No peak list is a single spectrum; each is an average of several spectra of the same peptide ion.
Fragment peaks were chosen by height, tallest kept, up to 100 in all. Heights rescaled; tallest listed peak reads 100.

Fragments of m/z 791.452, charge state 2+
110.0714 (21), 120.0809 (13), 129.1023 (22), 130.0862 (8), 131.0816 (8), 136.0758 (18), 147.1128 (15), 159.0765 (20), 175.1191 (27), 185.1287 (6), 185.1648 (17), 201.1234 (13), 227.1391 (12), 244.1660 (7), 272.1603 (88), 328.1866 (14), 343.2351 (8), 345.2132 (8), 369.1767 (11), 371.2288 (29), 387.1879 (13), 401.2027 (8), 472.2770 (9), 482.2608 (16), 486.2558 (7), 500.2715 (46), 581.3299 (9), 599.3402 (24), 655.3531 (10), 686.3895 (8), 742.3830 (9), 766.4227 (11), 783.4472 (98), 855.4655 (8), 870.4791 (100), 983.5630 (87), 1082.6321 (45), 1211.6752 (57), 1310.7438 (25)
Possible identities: {"SAIVEVLSPGQRPTK": "99%"}
Formula: C69H120N20O22
Calculated monoisotopic mass: 1580.8886 Da
Bond coverage: 10 of 14
Source protein: Galactarate dehydratase (L-threo-forming) (garD, P39829)
Protein positions: 393-407
Protein's organism: Escherichia coli
Residues whose order the peaks leave open: S1-A2, G10-R12, P13-T14
Explained peaks: 147.1128 [y1+] | 345.2132 [y3+] | 686.3895 [y6+] | 783.4472 [y7+] | 870.4791 [y8+] | 983.5630 [y9+] | 1082.6321 [y10+] | 1211.6752 [y11+] | 1310.7438 [y12+] | 159.0765 [b2+] | 272.1603 [b3+] | 371.2288 [b4+] | 500.2715 [b5+] | 599.3402 [b6+] | 129.1023 [y1-H2O+] | 130.0862 [y1-NH3+] | 328.1866 [y3-NH3+] | 766.4227 [y7-NH3+] | 482.2608 [b5-H2O+] | 581.3299 [b6-H2O+] | 131.0816 [a2+] | 244.1660 [a3+] | 343.2351 [a4+] | 472.2770 [a5+] | 185.1287 [internal AI] | 201.1234 [internal LS]

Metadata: Taxon: Escherichia coli. The peptide ions were fragmented by HCD.